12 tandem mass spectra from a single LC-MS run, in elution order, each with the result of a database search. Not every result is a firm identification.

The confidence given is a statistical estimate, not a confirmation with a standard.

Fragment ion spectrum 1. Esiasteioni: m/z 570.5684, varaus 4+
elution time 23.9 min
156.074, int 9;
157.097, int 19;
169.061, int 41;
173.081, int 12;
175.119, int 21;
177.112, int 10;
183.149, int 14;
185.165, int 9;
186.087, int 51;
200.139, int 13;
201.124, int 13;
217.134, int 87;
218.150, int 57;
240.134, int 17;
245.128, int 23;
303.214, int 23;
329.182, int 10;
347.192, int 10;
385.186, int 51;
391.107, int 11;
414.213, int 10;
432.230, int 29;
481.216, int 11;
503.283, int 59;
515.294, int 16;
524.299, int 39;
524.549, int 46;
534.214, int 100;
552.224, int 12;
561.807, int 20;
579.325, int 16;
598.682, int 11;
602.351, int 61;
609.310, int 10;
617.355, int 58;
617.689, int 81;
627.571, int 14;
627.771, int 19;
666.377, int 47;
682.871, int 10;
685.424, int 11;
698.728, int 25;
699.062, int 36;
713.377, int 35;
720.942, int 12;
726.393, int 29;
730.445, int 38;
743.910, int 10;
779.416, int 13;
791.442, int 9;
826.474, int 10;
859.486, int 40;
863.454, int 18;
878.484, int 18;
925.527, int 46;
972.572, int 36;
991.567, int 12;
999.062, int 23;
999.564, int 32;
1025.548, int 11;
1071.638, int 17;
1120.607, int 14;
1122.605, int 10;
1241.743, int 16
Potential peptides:
#1 ANPFGGASHAKGIVLEKVGVEAK - 99%
Theoretical neutral mass: 2278.2434 Da
Backbone bonds with an ion: 14 of 22
Species: Drosophila melanogaster
Labelled peaks: 218.150 (y2); 347.192 (y3); 503.283 (y5); 602.351 (y6); 730.445 (y7); 859.486 (y8); 972.572 (y9); 1071.638 (y10); 1241.743 (y12); 685.424 (y13++); 720.942 (y14++); 925.527 (y19++); 617.355 (y19+++); 999.062 (y20++); 666.377 (y20+++); 698.728 (y21+++); 524.299 (y21++++); 186.087 (b2); 200.139 (y2-H2O); 201.124 (y2-NH3); 329.182 (y3-H2O); 169.061 (b2-NH3); 524.549 (y21++++ 13C); 617.689 (y19+++ 13C); 699.062 (y21+++ 13C); 999.564 (y20++ 13C)

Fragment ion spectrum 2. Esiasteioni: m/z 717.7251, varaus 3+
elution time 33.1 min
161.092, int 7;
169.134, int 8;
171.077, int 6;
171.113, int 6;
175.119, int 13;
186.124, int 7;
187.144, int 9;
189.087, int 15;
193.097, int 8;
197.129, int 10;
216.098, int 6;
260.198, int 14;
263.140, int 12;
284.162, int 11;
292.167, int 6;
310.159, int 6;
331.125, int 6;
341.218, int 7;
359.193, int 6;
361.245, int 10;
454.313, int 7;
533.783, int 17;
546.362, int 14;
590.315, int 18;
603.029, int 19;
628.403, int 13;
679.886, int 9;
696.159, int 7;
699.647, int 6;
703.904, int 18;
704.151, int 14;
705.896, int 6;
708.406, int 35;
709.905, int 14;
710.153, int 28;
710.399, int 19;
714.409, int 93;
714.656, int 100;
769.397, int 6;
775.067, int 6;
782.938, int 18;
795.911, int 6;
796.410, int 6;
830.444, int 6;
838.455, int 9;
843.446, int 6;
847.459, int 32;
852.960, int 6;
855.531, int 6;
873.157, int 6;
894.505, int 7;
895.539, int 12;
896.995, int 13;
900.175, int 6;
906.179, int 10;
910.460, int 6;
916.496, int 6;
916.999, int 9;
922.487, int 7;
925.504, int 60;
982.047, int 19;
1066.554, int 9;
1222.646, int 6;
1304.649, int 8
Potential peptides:
#1 STIGVEFATRSIEVDGKTIK - 90%
Theoretical neutral mass: 2150.1583 Da
Backbone bonds with an ion: 8 of 19
Labelled peaks: 260.198 (y2); 361.245 (y3); 546.362 (y5); 782.938 (y14++); 847.459 (y15++); 896.995 (y16++); 925.504 (y17++); 982.047 (y18++); 189.087 (b2); 359.193 (b4); 838.455 (y15-H2O++); 916.496 (y17-H2O++); 916.999 (y17-NH3++); 171.077 (b2-H2O); 284.162 (b3-H2O); 161.092 (a2)

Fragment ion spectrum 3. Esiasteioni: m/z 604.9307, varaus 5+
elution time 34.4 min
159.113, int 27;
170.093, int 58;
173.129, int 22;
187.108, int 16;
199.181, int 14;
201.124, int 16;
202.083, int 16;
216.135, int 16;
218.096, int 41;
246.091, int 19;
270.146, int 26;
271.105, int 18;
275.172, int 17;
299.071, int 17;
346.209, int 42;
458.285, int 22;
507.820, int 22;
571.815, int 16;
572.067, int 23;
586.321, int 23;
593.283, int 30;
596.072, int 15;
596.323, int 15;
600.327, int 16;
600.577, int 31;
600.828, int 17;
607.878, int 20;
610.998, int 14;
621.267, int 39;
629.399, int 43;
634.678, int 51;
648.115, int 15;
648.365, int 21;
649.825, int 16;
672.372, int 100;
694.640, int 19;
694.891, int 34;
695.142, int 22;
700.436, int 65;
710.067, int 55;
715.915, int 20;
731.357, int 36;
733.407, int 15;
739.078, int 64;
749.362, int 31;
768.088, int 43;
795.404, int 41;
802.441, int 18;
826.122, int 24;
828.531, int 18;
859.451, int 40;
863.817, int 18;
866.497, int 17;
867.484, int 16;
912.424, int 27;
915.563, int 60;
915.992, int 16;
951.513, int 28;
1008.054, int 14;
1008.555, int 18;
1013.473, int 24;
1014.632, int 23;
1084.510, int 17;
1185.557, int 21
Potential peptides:
#1 NMSVIAHVDHGKSTLTDSLVSKAGIIAGAK - 90%
Theoretical neutral mass: 3019.6125 Da
Backbone bonds with an ion: 14 of 29
Species: Drosophila melanogaster
Labelled peaks: 275.172 (y3); 346.209 (y4); 629.399 (y7); 700.436 (y8); 828.531 (y9); 915.563 (y10); 458.285 (y10++); 1014.632 (y11); 507.820 (y11++); 607.878 (y13++); 715.915 (y15++); 866.497 (y18++); 802.441 (y24+++); 826.122 (y25+++); 863.817 (y26+++); 246.091 (b2); 201.124 (y2-NH3); 218.096 (a2)
Looks chimeric with: GGSSLLAIKKYITATYKC[+57.0215]DAQK (4+, m/z 604.83): 202.083 (b3); 586.321 (b7); 621.267 (y5); 749.362 (y6); 912.424 (y7); 1013.473 (y8); 1084.510 (y9); 1185.557 (y10)

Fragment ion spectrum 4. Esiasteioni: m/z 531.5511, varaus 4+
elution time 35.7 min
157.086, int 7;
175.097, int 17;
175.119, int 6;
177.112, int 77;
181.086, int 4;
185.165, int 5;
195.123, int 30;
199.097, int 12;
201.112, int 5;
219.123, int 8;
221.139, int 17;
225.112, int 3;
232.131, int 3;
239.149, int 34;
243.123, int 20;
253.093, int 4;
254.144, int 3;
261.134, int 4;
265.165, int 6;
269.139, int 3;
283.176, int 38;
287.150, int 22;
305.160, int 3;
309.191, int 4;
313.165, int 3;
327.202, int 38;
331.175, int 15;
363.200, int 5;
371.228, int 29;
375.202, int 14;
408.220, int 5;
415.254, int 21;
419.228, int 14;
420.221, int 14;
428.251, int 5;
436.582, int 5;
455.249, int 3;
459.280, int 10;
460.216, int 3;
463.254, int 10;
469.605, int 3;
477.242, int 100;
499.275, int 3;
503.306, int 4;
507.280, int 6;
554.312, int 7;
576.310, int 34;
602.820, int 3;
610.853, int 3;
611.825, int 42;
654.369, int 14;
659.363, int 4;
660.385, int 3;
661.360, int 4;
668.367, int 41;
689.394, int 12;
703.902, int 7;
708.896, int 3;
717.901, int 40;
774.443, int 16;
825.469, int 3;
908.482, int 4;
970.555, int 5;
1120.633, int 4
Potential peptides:
#1 DAKLDKSVIHDIVLVGGSTR - 99%
Theoretical neutral mass: 2122.1746 Da
Backbone bonds with an ion: 11 of 19
Species: Drosophila melanogaster
Labelled peaks: 175.119 (y1); 363.200 (y3); 420.221 (y4); 477.242 (y5); 576.310 (y6); 689.394 (y7); 428.251 (b4); 970.555 (b9); 554.312 (b10++); 611.825 (b11++); 408.220 (b11+++); 668.367 (b12++); 717.901 (b13++); 774.443 (b14++); 460.216 (y5-NH3); 602.820 (b11-H2O++); 659.363 (b12-H2O++); 708.896 (b13-H2O++); 327.202 (int. LVGG)

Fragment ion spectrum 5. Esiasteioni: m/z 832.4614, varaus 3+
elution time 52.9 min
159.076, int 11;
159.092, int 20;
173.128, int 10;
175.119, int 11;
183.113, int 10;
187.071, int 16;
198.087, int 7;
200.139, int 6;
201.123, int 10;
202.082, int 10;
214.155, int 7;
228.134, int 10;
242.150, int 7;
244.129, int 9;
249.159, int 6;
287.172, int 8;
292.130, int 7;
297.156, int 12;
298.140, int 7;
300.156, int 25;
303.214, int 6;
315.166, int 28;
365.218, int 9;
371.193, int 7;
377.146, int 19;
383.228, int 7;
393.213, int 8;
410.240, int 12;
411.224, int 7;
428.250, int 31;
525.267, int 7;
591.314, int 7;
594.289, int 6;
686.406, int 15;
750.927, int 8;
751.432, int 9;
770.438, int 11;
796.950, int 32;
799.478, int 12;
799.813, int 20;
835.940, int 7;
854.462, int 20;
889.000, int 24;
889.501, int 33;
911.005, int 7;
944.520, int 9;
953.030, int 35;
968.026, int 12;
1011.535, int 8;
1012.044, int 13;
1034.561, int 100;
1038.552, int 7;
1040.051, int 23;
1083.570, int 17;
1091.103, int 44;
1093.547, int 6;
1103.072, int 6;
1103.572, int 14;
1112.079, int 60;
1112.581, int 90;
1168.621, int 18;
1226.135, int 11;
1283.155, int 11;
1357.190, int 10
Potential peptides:
#1 DAKIYQIYEGTSQIQRLIISR - 90%
Theoretical neutral mass: 2494.3544 Da
Backbone bonds with an ion: 8 of 20
Species: Drosophila melanogaster
Labelled peaks: 175.119 (y1); 686.406 (y12++); 750.927 (y13++); 889.000 (y15++); 953.030 (y16++); 1034.561 (y17++); 1091.103 (y18++); 770.438 (y19+++); 187.071 (b2); 315.166 (b3); 428.250 (b4); 591.314 (b5); 944.520 (y16-NH3++); 297.156 (b3-H2O); 298.140 (b3-NH3); 410.240 (b4-H2O); 411.224 (b4-NH3); 159.076 (a2); 287.172 (a3); 751.432 (y13++ 13C); 889.501 (y15++ 13C)

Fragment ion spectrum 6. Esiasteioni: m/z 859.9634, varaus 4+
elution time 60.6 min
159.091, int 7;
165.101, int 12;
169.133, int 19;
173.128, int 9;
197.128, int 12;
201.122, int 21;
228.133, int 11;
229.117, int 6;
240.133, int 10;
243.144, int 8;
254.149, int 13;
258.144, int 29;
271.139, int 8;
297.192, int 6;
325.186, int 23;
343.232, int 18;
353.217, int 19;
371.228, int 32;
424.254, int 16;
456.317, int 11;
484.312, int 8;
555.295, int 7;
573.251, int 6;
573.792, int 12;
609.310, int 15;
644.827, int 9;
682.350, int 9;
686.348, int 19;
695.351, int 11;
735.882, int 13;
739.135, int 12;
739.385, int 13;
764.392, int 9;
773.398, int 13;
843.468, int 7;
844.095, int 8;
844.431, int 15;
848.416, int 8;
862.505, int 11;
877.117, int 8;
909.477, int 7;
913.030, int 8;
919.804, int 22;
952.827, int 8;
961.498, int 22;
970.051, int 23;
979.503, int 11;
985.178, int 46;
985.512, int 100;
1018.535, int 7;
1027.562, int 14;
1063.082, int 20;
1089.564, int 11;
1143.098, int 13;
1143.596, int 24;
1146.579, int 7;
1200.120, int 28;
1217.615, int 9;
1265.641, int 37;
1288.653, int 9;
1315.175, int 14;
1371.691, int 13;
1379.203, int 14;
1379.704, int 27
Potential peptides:
#1 ISLGLPVGAVMNC[+57.0215]ADNTGAKNLYVIAVHGIRGR - 95%
Theoretical neutral mass: 3435.8231 Da
Backbone bonds with an ion: 15 of 32
Labelled peaks: 862.505 (y16++); 913.030 (y17++); 970.051 (y18++); 1027.562 (y19++); 1063.082 (y20++); 1143.098 (y21++); 1200.120 (y22++); 1265.641 (y23++); 844.095 (y23+++); 1315.175 (y24++); 877.117 (y24+++); 1379.203 (y26++); 919.804 (y26+++); 952.827 (y27+++); 985.178 (y28+++); 201.122 (b2); 371.228 (b4); 484.312 (b5); 979.503 (b29+++); 353.217 (b4-H2O); 173.128 (a2); 343.232 (a4); 456.317 (a5); 169.133 (int. PV-CO); 197.128 (int. PV); 228.133 (int. NL); 240.133 (int. SLG-H2O); 243.144 (int. KN); 254.149 (int. PVG); 258.144 (int. SLG); 325.186 (int. PVGA); 424.254 (int. PVGAV); 555.295 (int. PVGAVM); 844.431 (y23+++ 13C); 985.512 (y28+++ 13C); 1143.596 (y21++ 13C); 1379.704 (y26++ 13C)

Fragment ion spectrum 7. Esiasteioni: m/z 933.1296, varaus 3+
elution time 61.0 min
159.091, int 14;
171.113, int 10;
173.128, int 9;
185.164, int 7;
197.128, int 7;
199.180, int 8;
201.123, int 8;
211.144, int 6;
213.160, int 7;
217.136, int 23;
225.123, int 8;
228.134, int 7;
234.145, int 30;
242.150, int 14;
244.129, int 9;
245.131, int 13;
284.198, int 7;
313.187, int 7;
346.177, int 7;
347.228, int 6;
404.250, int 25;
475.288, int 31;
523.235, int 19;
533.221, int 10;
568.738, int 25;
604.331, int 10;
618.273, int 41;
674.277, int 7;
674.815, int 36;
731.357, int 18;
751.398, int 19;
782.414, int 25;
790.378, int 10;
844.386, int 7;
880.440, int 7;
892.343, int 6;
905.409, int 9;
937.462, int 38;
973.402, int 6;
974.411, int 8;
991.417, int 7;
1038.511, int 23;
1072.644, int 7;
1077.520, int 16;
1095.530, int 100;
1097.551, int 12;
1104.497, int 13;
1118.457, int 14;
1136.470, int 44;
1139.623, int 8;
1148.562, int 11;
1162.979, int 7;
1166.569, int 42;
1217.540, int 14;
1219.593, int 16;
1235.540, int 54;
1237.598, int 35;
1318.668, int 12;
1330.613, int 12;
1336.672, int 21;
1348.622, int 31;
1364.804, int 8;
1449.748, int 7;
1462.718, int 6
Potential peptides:
#1 MITGTSQADC[+57.0215]AVLIVAAGTGEFEAGISK - 99%
Theoretical neutral mass: 2796.3674 Da
Backbone bonds with an ion: 20 of 27
Labelled peaks: 234.145 (y2); 347.228 (y3); 404.250 (y4); 475.288 (y5); 604.331 (y6); 751.398 (y7); 880.440 (y8); 937.462 (y9); 1038.511 (y10); 1095.530 (y11); 1166.569 (y12); 1237.598 (y13); 1336.672 (y14); 1449.748 (y15); 245.131 (b2); 346.177 (b3); 790.378 (b8); 905.409 (b9); 1136.470 (b11); 1235.540 (b12); 1348.622 (b13); 1077.520 (y11-H2O); 1148.562 (y12-H2O); 1219.593 (y13-H2O); 1318.668 (y14-H2O); 1118.457 (b11-H2O); 1330.613 (b13-H2O); 217.136 (a2); 171.113 (int. AV); 173.128 (int. IS-CO); 185.164 (int. VL-CO); 201.123 (int. IS); 213.160 (int. VL); 242.150 (int. VAA); 284.198 (int. AVL)

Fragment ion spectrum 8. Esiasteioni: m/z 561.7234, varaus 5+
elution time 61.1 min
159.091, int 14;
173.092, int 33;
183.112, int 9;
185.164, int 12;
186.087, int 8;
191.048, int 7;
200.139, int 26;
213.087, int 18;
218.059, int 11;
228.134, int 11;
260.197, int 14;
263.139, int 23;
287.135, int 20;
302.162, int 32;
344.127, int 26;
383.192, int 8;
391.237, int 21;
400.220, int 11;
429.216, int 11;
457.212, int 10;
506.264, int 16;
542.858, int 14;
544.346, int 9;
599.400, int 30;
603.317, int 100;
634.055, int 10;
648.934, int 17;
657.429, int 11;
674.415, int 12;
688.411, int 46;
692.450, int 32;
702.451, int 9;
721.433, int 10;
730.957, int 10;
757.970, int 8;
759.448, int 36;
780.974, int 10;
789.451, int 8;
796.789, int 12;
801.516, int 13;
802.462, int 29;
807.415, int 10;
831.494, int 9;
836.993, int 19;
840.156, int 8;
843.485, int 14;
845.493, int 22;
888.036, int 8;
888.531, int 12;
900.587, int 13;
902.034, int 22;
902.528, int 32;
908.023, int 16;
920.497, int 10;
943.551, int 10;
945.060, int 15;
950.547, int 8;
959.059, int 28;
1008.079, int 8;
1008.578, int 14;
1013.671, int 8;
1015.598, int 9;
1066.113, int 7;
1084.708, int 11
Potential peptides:
#1 TANLENVYIRGSKIRFLILPDMLK - 90%
Theoretical neutral mass: 2803.5782 Da
Backbone bonds with an ion: 11 of 23
Species: Drosophila melanogaster
Labelled peaks: 260.197 (y2); 391.237 (y3); 506.264 (y4); 603.317 (y5); 302.162 (y5++); 634.055 (y16+++); 688.411 (y17+++); 721.433 (y18+++); 759.448 (y19+++); 802.462 (y20+++); 840.156 (y21+++); 173.092 (b2); 287.135 (b3); 400.220 (b4); 383.192 (b4-NH3); 344.127 (int. PDM); 457.212 (int. LPDM)
Looks chimeric with: GC[+57.0215]IVDANMSVLALVVLKKGEK (4+, m/z 561.82): 218.059 (b2); 702.451 (y6); 801.516 (y7); 900.587 (y8); 1013.671 (y9); 1084.708 (y10)

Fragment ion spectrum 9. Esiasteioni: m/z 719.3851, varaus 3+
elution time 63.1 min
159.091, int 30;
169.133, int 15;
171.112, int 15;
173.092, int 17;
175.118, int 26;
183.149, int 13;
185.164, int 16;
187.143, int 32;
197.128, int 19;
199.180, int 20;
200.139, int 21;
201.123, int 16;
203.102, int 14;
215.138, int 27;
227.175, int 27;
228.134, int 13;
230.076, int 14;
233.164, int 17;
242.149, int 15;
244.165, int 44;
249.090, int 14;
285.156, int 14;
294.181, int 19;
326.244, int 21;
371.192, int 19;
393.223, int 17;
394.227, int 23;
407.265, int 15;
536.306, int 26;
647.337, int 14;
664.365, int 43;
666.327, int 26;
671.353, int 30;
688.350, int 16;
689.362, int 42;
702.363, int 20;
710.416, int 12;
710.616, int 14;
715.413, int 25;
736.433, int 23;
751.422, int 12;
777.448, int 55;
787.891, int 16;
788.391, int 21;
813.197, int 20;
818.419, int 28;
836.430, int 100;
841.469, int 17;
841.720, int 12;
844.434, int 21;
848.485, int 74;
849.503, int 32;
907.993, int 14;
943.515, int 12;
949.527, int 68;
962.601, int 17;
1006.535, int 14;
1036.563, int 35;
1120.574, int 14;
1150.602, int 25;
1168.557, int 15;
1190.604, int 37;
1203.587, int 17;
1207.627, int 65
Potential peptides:
#1 GLKMSATFIGNSTAIQELFK - 80%
#2 GLKMSATFIGNSTAIQEIFK - 20%
The I/L forms fit the peaks equally well.
Labelled peaks (top candidate): 294.181 (y2); 407.265 (y3); 536.306 (y4); 664.365 (y5); 777.448 (y6); 848.485 (y7); 1036.563 (y9); 1150.602 (y10); 171.112 (b2); 689.362 (b7); 836.430 (b8); 1006.535 (b10); 1120.574 (b11); 647.337 (y5-NH3); 671.353 (b7-H2O); 818.419 (b8-H2O); 173.092 (int. AT); 242.149 (int. IQ); 285.156 (int. IGN); 371.192 (int. IQE)

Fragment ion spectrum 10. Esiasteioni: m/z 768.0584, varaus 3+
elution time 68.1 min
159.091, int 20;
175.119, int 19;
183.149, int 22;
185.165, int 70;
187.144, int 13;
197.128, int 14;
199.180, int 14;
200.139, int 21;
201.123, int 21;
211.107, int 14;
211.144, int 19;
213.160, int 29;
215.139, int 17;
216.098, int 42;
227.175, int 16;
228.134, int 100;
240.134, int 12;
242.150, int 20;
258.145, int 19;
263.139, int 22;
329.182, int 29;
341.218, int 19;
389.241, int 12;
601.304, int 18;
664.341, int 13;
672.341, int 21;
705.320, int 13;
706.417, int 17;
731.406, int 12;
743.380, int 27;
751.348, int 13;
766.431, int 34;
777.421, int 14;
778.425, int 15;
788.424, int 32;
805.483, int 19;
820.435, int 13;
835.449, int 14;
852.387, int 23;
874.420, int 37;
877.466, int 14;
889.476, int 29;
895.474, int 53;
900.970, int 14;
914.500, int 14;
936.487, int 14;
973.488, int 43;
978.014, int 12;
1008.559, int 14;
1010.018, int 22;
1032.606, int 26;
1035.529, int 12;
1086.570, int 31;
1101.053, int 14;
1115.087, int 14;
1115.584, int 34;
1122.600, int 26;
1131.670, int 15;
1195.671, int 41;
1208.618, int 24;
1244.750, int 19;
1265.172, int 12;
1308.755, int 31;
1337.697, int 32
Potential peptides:
#1 INFDASGFISGANIETYLLEK - 90%
Theoretical neutral mass: 2301.1529 Da
Backbone bonds with an ion: 9 of 20
Labelled peaks: 389.241 (y3); 766.431 (y6); 895.474 (y7); 1008.559 (y8); 1122.600 (y9); 1337.697 (y12); 228.134 (b2); 705.320 (b7); 852.387 (b8); 258.145 (y2-H2O); 877.466 (y7-H2O); 211.107 (b2-NH3); 200.139 (a2); 216.098 (int. ASG); 329.182 (int. ISGA)

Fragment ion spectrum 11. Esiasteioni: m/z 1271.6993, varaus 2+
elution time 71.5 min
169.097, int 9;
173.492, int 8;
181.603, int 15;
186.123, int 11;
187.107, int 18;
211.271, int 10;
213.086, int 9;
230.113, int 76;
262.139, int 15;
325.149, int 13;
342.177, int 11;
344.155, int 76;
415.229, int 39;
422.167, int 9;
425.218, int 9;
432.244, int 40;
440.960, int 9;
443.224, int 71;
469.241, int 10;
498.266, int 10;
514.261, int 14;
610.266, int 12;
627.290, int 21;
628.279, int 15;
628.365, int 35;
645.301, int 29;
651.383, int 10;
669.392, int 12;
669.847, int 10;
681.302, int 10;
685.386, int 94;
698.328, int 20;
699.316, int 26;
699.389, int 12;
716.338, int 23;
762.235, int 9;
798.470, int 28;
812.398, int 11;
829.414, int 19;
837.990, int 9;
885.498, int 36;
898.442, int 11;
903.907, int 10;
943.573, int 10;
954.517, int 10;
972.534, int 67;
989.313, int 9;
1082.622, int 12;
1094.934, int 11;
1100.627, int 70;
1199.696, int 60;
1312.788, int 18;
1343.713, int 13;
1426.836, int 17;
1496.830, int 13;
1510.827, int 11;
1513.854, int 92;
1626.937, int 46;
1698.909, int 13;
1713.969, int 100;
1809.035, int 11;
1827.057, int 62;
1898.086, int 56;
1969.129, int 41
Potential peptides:
#1 TQNVMAALSISNIVKSSLGPVGLDK - 99%
Theoretical neutral mass: 2541.3836 Da
Backbone bonds with an ion: 19 of 24
Species: Drosophila melanogaster
Labelled peaks: 262.139 (y2); 432.244 (y4); 628.365 (y6); 685.386 (y7); 798.470 (y8); 885.498 (y9); 972.534 (y10); 1100.627 (y11); 1199.696 (y12); 1312.788 (y13); 1513.854 (y15); 1626.937 (y16); 1713.969 (y17); 1827.057 (y18); 1898.086 (y19); 1969.129 (y20); 230.113 (b2); 344.155 (b3); 443.224 (b4); 645.301 (b6); 716.338 (b7); 829.414 (b8); 954.517 (y10-H2O); 1082.622 (y11-H2O); 1496.830 (y15-NH3); 1809.035 (y18-H2O); 213.086 (b2-NH3); 627.290 (b6-H2O); 628.279 (b6-NH3); 698.328 (b7-H2O); 699.316 (b7-NH3); 812.398 (b8-NH3); 898.442 (b9-H2O); 415.229 (a4); 342.177 (int. QNV)

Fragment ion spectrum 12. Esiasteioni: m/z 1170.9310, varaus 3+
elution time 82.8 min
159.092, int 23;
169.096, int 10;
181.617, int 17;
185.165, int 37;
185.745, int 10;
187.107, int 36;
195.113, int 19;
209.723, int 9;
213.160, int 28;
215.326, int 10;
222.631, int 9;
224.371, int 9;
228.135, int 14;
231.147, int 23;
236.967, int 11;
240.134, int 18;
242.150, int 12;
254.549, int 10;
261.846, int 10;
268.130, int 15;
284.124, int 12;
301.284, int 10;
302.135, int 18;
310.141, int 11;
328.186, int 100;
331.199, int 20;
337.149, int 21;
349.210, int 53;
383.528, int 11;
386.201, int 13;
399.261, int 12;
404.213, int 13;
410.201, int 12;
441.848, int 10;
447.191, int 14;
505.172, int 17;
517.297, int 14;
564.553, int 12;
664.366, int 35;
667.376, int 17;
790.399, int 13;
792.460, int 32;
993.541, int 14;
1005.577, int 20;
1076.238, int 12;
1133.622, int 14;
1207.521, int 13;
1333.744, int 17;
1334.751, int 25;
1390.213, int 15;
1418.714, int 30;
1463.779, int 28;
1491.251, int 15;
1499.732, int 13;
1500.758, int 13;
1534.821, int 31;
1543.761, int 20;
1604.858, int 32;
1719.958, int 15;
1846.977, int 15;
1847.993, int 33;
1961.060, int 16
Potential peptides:
#1 LVDVSYGGENGFNQAIELAAESLQNVKFIQEK - 90%
Theoretical neutral mass: 3509.7678 Da
Backbone bonds with an ion: 11 of 31
Species: Drosophila melanogaster
Labelled peaks: 404.213 (y3); 517.297 (y4); 664.366 (y5); 792.460 (y6); 1005.577 (y8); 1133.622 (y9); 1333.744 (y11); 667.376 (y11++); 1604.858 (y14); 1846.977 (y16); 213.160 (b2); 328.186 (b3); 386.201 (y3-H2O); 185.165 (a2); 284.124 (int. DVS-H2O); 302.135 (int. DVS); 1334.751 (y11 13C)

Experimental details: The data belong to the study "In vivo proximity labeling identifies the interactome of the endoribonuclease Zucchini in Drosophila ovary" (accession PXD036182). Sample organism: Drosophila melanogaster. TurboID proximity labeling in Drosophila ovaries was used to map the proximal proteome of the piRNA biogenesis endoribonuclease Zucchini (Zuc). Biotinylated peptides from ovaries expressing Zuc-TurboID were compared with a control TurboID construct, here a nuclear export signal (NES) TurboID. The digest was prepared with trypsin. Instrument used: Orbitrap Eclipse. Fragmentation used: HCD.